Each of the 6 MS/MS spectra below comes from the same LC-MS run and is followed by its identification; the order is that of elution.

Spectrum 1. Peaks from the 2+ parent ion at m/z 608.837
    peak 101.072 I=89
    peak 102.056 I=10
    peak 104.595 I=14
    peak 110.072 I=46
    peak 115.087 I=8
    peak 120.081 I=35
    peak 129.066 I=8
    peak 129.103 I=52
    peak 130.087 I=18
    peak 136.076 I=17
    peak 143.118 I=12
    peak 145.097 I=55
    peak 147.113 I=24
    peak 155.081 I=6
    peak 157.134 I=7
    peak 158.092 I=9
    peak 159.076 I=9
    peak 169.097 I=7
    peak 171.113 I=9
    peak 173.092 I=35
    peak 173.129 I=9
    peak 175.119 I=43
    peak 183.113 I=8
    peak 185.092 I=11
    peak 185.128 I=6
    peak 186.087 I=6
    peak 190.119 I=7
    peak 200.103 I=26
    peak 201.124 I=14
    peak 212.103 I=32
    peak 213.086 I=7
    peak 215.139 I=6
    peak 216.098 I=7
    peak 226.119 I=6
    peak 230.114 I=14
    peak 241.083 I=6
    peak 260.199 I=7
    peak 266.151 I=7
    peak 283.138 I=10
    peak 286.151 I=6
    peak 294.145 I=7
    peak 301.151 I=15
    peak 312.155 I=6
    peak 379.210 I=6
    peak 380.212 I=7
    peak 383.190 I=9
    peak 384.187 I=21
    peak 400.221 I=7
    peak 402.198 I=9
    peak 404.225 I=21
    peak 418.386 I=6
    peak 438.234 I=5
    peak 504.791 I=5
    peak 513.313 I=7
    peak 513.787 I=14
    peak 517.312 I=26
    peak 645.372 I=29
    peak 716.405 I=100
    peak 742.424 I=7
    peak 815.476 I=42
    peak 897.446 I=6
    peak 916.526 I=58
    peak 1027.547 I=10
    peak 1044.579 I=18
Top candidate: TAQTVAQITQR
Confidence: secure
Alternative assignments: none found
Modified residues: none
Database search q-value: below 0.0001
Organism: Bordetella bronchiseptica
Ion assignments:
| m/z | ion |
|---|---|
| 716.405 | y6 |
| 101.072 | Imm-Q |
| 916.526 | y8 |
| 145.097 | a2 |
| 175.119 | y1 |
| 815.476 | y7 |
| 173.092 | b2 |
| 212.103 | internal QT-H2O |
| 645.372 | y5 |
| 517.312 | y4 |
| 200.103 | internal AQ |
| 384.187 | b4-H2O |
| 404.225 | y3 |
| 1044.579 | y9 |
| 301.151 | b3 |
| 230.114 | internal QT |
| 201.124 | internal TV |
| 513.787 | y9-H2O^2 |
| 143.118 | internal VA-CO |
| 1027.547 | y9-NH3 |
| 283.138 | b3-H2O |
| 158.092 | y1-NH3 |
| 171.113 | internal VA |
| 173.129 | internal TV-CO |
| 402.198 | b4 |
| 183.113 | internal TV-H2O |
| 400.221 | internal AQTV |
| 215.139 | internal IT |
| 155.081 | b2-H2O |
| 286.151 | y2-NH3 |

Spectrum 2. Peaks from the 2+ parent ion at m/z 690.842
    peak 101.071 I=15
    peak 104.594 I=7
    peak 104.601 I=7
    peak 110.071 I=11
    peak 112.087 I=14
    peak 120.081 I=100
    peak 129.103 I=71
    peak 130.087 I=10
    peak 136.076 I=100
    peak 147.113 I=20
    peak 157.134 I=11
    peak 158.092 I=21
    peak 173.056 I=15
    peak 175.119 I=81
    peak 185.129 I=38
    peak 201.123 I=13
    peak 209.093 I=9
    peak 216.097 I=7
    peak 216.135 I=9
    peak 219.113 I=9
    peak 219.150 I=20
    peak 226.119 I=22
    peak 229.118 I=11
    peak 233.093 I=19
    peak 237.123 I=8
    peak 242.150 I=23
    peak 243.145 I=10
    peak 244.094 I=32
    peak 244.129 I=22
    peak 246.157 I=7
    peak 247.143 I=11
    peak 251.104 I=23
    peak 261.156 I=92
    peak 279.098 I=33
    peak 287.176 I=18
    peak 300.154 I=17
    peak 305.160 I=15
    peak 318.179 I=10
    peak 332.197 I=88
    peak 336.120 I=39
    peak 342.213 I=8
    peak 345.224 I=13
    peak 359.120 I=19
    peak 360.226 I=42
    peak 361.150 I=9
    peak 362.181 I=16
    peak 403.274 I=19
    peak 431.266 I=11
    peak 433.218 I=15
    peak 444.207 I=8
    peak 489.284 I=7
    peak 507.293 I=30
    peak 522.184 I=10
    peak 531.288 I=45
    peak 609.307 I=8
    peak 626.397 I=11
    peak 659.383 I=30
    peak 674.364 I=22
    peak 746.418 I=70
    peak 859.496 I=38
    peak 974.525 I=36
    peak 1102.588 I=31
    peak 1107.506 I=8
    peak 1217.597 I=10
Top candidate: YDGADLSKGEAVR
Confidence: secure
Alternative assignments: none found
Modified residues: none
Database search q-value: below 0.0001
Organism: Bordetella bronchiseptica
Ion assignments:
| m/z | ion |
|---|---|
| 136.076 | Imm-Y |
| 175.119 | y1 |
| 746.418 | y7 |
| 531.288 | y5 |
| 336.120 | b3 |
| 859.496 | y8 |
| 974.525 | y9 |
| 279.098 | b2 |
| 244.094 | internal DGA |
| 1102.588 | y11 |
| 659.383 | y6 |
| 251.104 | a2 |
| 158.092 | y1-NH3 |
| 359.120 | internal DGAD |
| 300.154 | internal ADL |
| 112.087 | Imm-R-NH3 |
| 345.224 | y3 |
| 522.184 | b5 |
| 1107.506 | b11 |
| 609.307 | y12^2 |

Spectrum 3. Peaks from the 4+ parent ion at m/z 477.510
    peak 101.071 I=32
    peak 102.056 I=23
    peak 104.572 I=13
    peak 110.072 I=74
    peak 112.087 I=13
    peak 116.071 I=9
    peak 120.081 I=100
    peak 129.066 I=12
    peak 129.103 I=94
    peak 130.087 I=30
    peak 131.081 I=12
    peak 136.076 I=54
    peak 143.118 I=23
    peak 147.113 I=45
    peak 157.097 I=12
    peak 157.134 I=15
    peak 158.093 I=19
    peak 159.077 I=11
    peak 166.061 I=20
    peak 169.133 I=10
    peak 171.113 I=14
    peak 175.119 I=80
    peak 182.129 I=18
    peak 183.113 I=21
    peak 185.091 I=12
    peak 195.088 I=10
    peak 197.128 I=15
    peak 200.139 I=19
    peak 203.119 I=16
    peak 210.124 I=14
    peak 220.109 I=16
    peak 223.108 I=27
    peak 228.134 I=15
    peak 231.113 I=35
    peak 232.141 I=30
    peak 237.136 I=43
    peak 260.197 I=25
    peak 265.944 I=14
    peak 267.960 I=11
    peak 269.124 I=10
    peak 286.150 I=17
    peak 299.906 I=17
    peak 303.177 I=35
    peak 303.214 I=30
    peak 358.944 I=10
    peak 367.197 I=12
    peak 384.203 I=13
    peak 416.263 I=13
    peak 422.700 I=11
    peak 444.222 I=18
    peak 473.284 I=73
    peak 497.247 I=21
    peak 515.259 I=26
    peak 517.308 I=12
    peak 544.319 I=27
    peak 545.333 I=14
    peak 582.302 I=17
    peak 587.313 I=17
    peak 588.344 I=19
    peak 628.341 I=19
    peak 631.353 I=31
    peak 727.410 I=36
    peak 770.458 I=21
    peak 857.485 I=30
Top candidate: VHKGYAHAEVALSAGIQR
Confidence: secure
Alternative assignments: none found
Modified residues: none
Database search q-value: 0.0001
Organism: Bordetella bronchiseptica
Ion assignments:
| m/z | ion |
|---|---|
| 175.119 | y1 |
| 110.072 | Imm-H |
| 473.284 | y4 |
| 136.076 | Imm-Y |
| 237.136 | b2 |
| 727.410 | y7-NH3 |
| 303.177 | y2 |
| 101.071 | Imm-Q |
| 631.353 | y6 |
| 544.319 | y5 |
| 102.056 | Imm-E |
| 497.247 | b9^2 |
| 158.093 | y1-NH3 |
| 582.302 | b11^2 |
| 286.150 | y2-NH3 |
| 203.119 | b4-NH3^2 |
| 416.263 | y3 |
| 112.087 | Imm-R-NH3 |

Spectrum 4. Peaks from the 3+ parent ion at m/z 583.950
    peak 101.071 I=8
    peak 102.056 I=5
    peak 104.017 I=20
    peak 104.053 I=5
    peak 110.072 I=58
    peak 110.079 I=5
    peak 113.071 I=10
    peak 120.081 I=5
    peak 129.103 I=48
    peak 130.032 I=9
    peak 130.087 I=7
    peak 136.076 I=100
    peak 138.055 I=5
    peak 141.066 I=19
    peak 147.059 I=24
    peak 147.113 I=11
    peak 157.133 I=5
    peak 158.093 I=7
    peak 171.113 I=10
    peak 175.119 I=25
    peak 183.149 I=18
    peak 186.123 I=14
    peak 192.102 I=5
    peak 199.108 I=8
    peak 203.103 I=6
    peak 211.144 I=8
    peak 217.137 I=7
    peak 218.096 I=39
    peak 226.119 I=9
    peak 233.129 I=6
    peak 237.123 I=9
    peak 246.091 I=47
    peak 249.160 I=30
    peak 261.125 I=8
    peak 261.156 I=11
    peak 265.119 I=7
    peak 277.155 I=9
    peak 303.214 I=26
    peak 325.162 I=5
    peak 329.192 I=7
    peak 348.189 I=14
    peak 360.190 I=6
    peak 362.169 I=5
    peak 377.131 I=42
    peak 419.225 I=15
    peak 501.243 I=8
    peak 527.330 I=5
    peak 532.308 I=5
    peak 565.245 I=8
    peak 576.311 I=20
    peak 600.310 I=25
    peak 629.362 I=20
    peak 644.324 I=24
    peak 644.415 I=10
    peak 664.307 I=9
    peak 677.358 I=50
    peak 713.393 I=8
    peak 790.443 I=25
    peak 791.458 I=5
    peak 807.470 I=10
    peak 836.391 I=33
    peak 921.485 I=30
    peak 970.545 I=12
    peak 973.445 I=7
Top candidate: [Gln->pyro-Glu]-QGRPVEADHIVGDM[Oxidation]AR
Confidence: probable
Alternative assignments: none found
Modified residues: cyclisation to pyroglutamate on the N-terminus and oxidation on M14
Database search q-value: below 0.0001
Organism: Bordetella bronchiseptica
Ion assignments:
| m/z | ion |
|---|---|
| 110.072 | Imm-H |
| 836.391 | b8 |
| 600.310 | y6-CH4SO |
| 175.119 | y1 |
| 141.066 | a2 |
| 664.307 | y6 |
| 101.071 | Imm-Q |
| 501.243 | y5-CH4SO |
| 713.393 | y7-CH4SO |
| 565.245 | y5 |
| 973.445 | b9 |
| 329.192 | y3-CH4SO |
| 158.093 | y1-NH3 |
| 104.053 | Imm-M |
| 102.056 | Imm-E |
| 325.162 | b3 |
Probable co-eluting peptide: IYTEGKGELQPIASNK [z=3] - y1 147.113, y2 261.156, b2 277.155, y3 348.189, y4 419.225, y5 532.308, y6 629.362

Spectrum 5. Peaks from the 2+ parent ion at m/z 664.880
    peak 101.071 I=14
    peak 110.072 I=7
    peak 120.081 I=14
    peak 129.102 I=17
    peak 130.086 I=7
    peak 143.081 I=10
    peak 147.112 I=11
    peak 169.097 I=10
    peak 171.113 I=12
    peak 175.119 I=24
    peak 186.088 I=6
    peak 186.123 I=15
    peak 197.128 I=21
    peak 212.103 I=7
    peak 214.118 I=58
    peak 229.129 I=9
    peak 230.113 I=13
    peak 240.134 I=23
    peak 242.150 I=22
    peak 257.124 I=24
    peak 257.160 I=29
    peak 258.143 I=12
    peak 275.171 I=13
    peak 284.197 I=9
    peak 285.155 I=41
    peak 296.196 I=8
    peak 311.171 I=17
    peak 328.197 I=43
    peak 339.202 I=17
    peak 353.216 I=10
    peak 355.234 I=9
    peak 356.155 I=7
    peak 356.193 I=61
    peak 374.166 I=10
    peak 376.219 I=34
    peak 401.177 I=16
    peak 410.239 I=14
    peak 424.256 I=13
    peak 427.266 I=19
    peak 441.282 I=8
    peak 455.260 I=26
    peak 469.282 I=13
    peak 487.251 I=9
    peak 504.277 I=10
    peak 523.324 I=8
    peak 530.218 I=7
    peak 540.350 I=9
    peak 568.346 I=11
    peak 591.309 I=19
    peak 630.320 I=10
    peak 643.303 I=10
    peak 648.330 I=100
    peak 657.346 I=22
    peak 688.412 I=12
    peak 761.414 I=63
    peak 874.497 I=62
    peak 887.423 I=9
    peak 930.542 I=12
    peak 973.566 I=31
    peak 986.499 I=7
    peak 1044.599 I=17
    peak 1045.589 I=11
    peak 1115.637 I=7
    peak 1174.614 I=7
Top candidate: GGVAAVLLGSQTQK
Confidence: secure
Alternative assignments: none found
Modified residues: none
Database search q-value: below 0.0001
Organism: Bordetella bronchiseptica
Ion assignments:
| m/z | ion |
|---|---|
| 648.330 | y6 |
| 761.414 | y7 |
| 874.497 | y8 |
| 356.193 | b5 |
| 214.118 | b3 |
| 328.197 | a5 |
| 285.155 | b4 |
| 376.219 | y3 |
| 973.566 | y9 |
| 257.160 | y2-H2O |
| 455.260 | b6 |
| 242.150 | internal VAA |
| 591.309 | y5 |
| 427.266 | a6 |
| 129.102 | y1-H2O |
| 1044.599 | y10 |
| 186.123 | a3 |
| 101.071 | Imm-Q |
| 275.171 | y2 |
| 230.113 | internal QT |
| 258.143 | y2-NH3 |
| 171.113 | internal VA |
| 568.346 | b7 |
| 147.112 | y1 |
| 630.320 | y6-H2O |
| 374.166 | internal GSQT |
| 504.277 | y4 |
| 143.081 | internal AA |
| 355.234 | internal AAVL |
| 487.251 | y4-NH3 |
| 284.197 | internal AVL |
| 540.350 | a7 |
| 130.086 | y1-NH3 |
| 1115.637 | y11 |
| 212.103 | internal QT-H2O |
Probable co-eluting peptide: REDEIPFVVAR [z=2] - y1 175.119, b3 401.177, b4 530.218, b5 643.303, y6 688.412, b7 887.423, y8 930.542, b8 986.499, y10 1174.614

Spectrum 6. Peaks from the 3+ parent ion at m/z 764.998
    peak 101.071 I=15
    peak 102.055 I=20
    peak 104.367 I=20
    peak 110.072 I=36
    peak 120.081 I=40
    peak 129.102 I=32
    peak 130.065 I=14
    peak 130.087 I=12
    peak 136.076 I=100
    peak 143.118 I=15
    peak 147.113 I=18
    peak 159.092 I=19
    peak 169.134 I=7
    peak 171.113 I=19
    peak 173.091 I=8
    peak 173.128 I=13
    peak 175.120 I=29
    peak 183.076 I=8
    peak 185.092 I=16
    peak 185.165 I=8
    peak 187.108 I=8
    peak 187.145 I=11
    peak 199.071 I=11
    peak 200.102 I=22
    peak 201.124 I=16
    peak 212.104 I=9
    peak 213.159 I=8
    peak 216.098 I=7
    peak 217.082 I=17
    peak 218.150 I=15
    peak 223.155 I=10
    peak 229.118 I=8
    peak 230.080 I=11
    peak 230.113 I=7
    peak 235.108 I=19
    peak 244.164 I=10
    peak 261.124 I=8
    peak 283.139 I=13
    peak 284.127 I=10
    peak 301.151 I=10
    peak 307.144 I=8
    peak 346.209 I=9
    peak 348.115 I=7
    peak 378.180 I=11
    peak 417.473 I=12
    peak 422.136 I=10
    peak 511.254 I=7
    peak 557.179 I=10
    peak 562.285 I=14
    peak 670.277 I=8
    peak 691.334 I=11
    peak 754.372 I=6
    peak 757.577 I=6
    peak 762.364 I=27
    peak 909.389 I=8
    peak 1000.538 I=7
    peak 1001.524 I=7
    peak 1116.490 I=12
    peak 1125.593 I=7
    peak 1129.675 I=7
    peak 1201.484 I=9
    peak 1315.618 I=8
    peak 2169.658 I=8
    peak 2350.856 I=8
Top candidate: ENSEDIYAGIEYM[Oxidation]AESEQAK
Confidence: probable
Alternative assignments: none found
Modified residues: oxidation on M13
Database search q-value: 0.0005
Organism: Bordetella bronchiseptica
Ion assignments:
| m/z | ion |
|---|---|
| 136.076 | Imm-Y |
| 129.102 | y1-H2O |
| 762.364 | y7 |
| 102.055 | a1 |
| 147.113 | y1 |
| 201.124 | y2-NH3 |
| 101.071 | Imm-Q |
| 218.150 | y2 |
| 562.285 | y5 |
| 130.087 | y1-NH3 |
| 691.334 | y6 |
| 557.179 | b5-H2O |
| 346.209 | y3 |
| 216.098 | a2 |

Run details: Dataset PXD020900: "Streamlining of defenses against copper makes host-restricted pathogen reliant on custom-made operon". The biological material was derived from Bordetella bronchiseptica. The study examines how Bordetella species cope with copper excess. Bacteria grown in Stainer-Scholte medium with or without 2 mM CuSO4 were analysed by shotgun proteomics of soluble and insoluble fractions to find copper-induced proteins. Recorded for this sample: material: cells; medium: Stainer-Scholte medium. Proteins were proteolysed with trypsin. Spectra from Q Exactive.